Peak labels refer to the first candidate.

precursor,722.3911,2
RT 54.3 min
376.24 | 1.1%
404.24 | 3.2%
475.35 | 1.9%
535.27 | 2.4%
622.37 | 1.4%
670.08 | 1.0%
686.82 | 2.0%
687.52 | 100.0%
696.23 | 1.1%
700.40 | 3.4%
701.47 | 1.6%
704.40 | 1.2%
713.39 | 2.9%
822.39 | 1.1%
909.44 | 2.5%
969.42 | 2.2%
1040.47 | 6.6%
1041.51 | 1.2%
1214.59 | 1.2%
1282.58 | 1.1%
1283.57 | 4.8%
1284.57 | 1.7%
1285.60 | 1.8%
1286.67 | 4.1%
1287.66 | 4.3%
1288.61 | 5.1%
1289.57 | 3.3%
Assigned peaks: y5 (535.27), y9 (969.42), y10 (1040.47), b1 (404.24), b2 (475.35), b3 (622.37), b6 (909.44), a1 (376.24), precursor-H2O++ (713.39), y10 13C (1041.51)
Best hit: [+304.2071]-VAFTGETTTGR
ID confidence: good
PTMs: a TMTpro tag on the N-terminus; Formula: C56[13C]7H103N15[15N]2O21; Monoisotopic mass: 1442.7690 Da; Precursor error: -0.9 ppm; Bonds covered: 4 of 10

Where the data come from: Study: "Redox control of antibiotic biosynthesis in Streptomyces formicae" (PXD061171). The sample under study is from Streptomyces formicae. Experimental condition: material: whole-cell biomass; medium: SFM agar; time: 5 days growth. The protease used was trypsin. Instrument: Orbitrap Eclipse; fragmentation: CID. Low-resolution MS/MS; allow 0.5 m/z on fragment masses.